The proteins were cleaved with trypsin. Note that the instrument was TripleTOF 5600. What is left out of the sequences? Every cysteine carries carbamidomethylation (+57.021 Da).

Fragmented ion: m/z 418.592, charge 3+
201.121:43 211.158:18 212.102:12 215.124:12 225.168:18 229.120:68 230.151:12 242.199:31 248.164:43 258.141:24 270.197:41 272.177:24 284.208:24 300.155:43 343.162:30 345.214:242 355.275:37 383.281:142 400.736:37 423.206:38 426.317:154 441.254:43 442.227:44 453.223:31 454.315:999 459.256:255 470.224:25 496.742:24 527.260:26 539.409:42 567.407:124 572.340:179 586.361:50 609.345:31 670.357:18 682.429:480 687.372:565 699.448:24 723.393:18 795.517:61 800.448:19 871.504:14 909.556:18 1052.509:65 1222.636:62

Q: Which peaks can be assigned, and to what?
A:
y_2 +TK	248.164
y_3 +P	345.214
y_4 +N	459.256
y_5 +I	572.340
y_6 +D	687.372
y_7 +I	800.448
y_7^2	400.736
y_8 +A	871.504
b_2 +RI	270.197
b_3 +I	383.281
b_4 +A	454.315
b_5 +I	567.407
b_5^2	284.208
b_6 +D	682.429
b_7 +I	795.517
b_8 +N	909.556
y_2-18	230.151
y_4-18	441.254
y_4-17	442.227
y_6-17	670.357
a_2	242.199
a_3	355.275
a_5	539.409
int(ID)	229.120
int(DIN)	343.162

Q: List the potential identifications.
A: RIIAIDINPTK (0.99)

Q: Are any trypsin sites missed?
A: No cut occurred after R1, so the count is 1.